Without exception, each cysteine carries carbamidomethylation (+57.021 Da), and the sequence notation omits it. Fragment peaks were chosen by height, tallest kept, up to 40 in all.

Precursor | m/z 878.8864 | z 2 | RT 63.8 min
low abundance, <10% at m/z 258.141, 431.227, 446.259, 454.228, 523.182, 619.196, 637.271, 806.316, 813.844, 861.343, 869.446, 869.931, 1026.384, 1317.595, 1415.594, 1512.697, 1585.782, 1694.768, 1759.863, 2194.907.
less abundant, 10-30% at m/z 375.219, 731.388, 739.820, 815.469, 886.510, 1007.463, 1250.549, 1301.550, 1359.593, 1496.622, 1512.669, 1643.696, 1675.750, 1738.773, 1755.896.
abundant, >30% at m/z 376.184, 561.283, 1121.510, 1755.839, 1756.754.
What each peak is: 375.219 [y3 +VEK] | 446.259 [y4 +A] | 561.283 [y5 +D] | 731.388 [y7 +GI] | 1007.463 [y9 +EM(ox)] | 1121.510 [y10 +N] | 1250.549 [y11 +E] | 1496.622 [y13 +DM] | 1643.696 [y14 +F] | 376.184 [b3 +LFD] | 1026.384 [b8] | 258.141 [y2-18] | 1317.595 [y12-64] | 861.343 [b7-18] | 523.182 [internal-FDME]
Plausible peptides:
  LFDMENEM(ox)GIDAVEK 0.99
Molecular formula: C74H117N17O28S2
Backbone bonds with an ion: 10 of 14
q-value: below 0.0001
Protein: Complement C4B (Chido/Rodgers blood group) (c4b, A0A8D0CMF4)
Neutral mass: 1755.758 Da
Stretches of unproven order: E7-M8, G9-I10, V13-K15

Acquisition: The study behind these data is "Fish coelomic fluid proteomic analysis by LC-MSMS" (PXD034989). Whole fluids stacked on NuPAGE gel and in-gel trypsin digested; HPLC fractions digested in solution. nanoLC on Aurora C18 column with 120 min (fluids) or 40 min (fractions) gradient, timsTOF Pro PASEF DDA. Digest: trypsin. Acquisition instrument: timsTOF Pro.